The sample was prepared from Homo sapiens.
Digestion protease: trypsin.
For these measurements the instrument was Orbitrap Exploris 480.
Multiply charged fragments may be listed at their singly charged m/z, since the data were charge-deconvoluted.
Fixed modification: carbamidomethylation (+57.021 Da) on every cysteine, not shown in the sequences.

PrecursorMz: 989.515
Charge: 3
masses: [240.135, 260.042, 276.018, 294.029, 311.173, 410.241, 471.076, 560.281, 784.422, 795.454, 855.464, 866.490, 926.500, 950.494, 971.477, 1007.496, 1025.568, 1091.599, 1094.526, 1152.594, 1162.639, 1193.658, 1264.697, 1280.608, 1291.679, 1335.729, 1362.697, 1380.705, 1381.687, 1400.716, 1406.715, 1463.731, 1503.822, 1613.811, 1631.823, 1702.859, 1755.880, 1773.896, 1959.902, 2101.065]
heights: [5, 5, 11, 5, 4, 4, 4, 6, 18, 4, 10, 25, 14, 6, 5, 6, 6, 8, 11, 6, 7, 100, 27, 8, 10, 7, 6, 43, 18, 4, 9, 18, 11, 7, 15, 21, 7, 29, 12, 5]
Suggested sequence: ALQRPSAAAPQAEN(+0.98)GPAAAPAVAAPAATEAPK
Conf.: 0.90
Chemical formula: C128H208N38O43 | Calculated monoisotopic mass: 2965.5257 Da | Intensity explained: 71% | Cleavages seen: 14 of 31 | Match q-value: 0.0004 | Protein: Spliceosome associated factor 3, U4/U6 recycling protein (SART3, Q15020) | Protein positions: 919-950 | Protein's organism: Homo sapiens | Precursor neutral mass: 2965.523 Da
Assignments: 784.42 -> y8; 855.46 -> y9 +A; 926.50 -> y10 +A; 1025.57 -> y11 +V; 1193.66 -> y13 +PA; 1264.70 -> y14 +A; 1335.73 -> y15 +A; 1503.82 -> y17 +PA; 2101.07 -> y23; 795.45 -> b8; 866.49 -> b9 +A; 1091.60 -> b11 +PQ; 1162.64 -> b12 +A; 1291.68 -> b13 +E; 1406.72 -> b14 +N(+0.98); 1463.73 -> b15 +G; 1631.82 -> b17 +PA; 1702.86 -> b18 +A; 1773.90 -> b19 +A; 1613.81 -> b17-H2O; 1755.88 -> b19-H2O; 240.14 -> int(AAP); 311.17 -> int(AAAP); 410.24 -> int(PAVAA)